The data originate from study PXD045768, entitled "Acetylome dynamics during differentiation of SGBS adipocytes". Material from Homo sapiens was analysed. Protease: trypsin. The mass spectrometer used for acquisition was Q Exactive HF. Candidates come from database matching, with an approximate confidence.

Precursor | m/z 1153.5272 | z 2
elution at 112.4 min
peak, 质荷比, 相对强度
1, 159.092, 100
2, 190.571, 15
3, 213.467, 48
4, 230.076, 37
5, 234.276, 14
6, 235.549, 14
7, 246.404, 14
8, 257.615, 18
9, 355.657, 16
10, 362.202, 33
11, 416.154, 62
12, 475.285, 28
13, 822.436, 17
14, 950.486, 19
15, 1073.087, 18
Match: DNWVSFM(ox)DTMLQM(ox)SILGSAK (uncertain, 50%); DNWVSFMDTM(ox)LQM(ox)SILGSAK (outside chance, 35%)
Taxon: Homo sapiens; Measured neutral mass: 2305.040 Da
Annotation, taking the likeliest candidate:
imm W 159.09
b3 416.15
b2 230.08
y4 362.20
y5 475.29
y9 950.49
y8 822.44